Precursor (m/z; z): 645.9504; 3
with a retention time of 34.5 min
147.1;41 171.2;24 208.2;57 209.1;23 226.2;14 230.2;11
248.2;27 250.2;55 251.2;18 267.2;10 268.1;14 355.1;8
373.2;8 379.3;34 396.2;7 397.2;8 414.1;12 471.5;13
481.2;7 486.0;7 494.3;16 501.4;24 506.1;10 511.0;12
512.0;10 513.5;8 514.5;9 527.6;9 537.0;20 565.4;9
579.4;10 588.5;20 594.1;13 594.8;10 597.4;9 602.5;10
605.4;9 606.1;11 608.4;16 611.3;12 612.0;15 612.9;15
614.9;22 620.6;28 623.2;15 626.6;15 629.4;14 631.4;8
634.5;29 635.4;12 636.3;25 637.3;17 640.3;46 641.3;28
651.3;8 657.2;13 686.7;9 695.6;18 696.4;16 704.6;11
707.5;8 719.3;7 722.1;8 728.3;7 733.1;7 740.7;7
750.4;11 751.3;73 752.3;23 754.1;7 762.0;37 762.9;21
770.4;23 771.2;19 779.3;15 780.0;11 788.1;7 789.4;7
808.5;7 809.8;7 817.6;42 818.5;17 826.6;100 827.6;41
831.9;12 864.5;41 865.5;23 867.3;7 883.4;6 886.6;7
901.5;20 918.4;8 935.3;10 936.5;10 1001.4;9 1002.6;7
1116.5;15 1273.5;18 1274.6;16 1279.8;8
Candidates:
  [+42.0106]-NKEDQYDHLDAADMTK, probability 0.85
  something unlisted, probability 0.15
Elemental formula: C80H122N22O32S | Error: -1.2 ppm | Intensity explained: 37% | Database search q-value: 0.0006 | Source protein: Heat shock 70 kDa protein 4 (HSPA4, P34932)
Explained peaks: 147.1 (y1+); 248.2 (y2+); 267.2 (b2-H2O+); 268.1 (b2-NH3+); 379.3 (y3+); 396.2 (b3-H2O+); 397.2 (b3-NH3+); 494.3 (y4+); 501.4 (y9++); 537.0 (b8++); 565.4 (y5+); 631.4 (y11-H2O++); 636.3 (y6+); 704.6 (y12++); 722.1 (b12++); 751.3 (y7+); 752.3 (y7+ isotope); 762.0 (y13++); 770.4 (b13-H2O++); 779.3 (b13++); 826.6 (y14++); 864.5 (y8+); 865.5 (y8+ isotope); 886.6 (b15-H2O++); 935.3 (b7+); 1001.4 (y9+); 1116.5 (y10+)

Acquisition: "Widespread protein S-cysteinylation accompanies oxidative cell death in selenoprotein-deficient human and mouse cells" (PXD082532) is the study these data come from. The study's record names Homo sapiens and Mus musculus. Digested with trypsin. MS2 spectra: HCD, acquired on Orbitrap Fusion Lumos. The fragment scans are low resolution (about ±0.5 m/z).